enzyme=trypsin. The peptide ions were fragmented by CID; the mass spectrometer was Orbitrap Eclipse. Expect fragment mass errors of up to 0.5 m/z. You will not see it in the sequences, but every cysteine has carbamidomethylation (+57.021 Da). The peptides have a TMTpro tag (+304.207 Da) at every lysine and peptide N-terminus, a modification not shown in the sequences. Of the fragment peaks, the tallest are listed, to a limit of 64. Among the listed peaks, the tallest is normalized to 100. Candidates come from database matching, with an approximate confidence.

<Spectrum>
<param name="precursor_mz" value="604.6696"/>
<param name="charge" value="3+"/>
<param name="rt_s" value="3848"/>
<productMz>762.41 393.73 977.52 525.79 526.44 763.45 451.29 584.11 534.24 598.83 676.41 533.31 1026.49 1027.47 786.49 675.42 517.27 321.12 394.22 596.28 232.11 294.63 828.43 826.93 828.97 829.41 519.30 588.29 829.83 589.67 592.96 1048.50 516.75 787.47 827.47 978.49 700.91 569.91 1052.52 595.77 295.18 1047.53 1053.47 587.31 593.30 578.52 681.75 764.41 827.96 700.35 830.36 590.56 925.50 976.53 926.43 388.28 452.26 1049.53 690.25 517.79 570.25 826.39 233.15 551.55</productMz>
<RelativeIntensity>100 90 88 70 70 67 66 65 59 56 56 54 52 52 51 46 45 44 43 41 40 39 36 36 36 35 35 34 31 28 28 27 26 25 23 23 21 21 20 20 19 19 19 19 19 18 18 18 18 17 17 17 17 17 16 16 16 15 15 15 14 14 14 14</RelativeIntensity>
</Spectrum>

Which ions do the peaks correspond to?
y1 at 451.29, y1 isotope at 452.26, y6 2+ at 525.79, y2 at 588.29, precursor-H2O 3+ at 598.83, b9 2+ at 681.75, b4 at 762.41, y4 at 786.49, y4 isotope at 787.47, b5 at 925.50, b6 at 1026.49

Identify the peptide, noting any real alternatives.
WGVDYTPTHK 99%